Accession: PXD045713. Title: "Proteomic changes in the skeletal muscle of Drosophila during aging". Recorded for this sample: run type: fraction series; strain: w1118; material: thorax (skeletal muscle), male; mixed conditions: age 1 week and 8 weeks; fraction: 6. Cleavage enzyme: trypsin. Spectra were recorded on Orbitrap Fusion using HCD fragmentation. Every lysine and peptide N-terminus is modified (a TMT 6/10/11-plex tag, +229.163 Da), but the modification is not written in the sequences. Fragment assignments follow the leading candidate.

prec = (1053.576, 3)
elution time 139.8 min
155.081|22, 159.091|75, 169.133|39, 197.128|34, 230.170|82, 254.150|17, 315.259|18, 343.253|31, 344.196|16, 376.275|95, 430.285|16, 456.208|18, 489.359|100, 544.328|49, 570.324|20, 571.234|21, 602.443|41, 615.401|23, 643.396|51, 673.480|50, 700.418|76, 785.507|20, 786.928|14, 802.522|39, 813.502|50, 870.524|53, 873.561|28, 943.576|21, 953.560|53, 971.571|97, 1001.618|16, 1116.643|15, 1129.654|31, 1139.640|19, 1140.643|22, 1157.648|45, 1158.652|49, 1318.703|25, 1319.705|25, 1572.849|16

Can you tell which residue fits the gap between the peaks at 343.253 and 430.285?
gap=87.032; residue=serine (S); residue mass=87.032

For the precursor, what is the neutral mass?
3157.706 Da, which is the difference m/z − 1.00728 multiplied by 3.

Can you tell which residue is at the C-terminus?
Lysine, symbol K.

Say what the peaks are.
  155.08 int(PG)
  159.09 Imm-W
  169.13 int(PV-CO)
  197.13 int(PV)
  230.17 intact tag
  254.15 int(PGV)
  315.26 a1
  343.25 b1
  344.20 int(PVF)
  376.28 y1
  430.29 b2
  456.21 int(PGVSD)
  489.36 y2
  544.33 b3
  571.23 int(PGVSDD)
  602.44 y3
  615.40 a4
  643.40 b4
  673.48 y4
  700.42 b5
  785.51 a6
  802.52 y5
  813.50 b6
  870.52 b7
  873.56 y6
  943.58 a8
  953.56 b8-H2O
  971.57 b8
  1001.62 y7
  1116.64 y8
  1129.65 a9
  1139.64 b9-H2O
  1140.64 b9-H2O iso1
  1157.65 b9
  1158.65 b9 iso1
  1318.70 y10
  1319.71 y10 iso1

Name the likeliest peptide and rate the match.
ISNVGLGTWPVFSPGVSDDQAEAILK [confident]